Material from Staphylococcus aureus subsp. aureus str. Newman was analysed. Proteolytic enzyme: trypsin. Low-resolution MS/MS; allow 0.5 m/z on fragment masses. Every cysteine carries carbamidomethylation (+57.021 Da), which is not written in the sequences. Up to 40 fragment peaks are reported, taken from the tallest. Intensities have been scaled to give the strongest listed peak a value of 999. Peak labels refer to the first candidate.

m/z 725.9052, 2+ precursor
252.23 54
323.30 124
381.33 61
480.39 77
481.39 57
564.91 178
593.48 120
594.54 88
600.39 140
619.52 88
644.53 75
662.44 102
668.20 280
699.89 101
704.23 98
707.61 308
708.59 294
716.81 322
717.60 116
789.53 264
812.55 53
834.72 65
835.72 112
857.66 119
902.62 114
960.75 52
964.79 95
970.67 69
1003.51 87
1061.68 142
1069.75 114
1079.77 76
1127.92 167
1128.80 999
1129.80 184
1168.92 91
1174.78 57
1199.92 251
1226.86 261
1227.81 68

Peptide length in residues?
Number of residues: 13.

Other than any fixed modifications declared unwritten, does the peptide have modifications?
Yes. Mods: a heavy SILAC label on K2 and a heavy SILAC label on R13.

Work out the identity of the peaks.
1128.80: y10
716.81: p-H2O(2+)
789.53: y7
1199.92: y11
1129.80: y10 M+1
564.91: y10(2+)
600.39: y11(2+)
323.30: b3
902.62: y8
662.44: b6
619.52: y5
644.53: b6-H2O
252.23: b2

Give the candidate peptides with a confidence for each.
DK[Label:13C(6)15N(2)]APEIGLATVYR[Label:13C(6)15N(4)], high, 99%

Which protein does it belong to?
Iron uptake regulatory protein (NWMN_1406, A0A0H3KGM3), residues 49 to 61.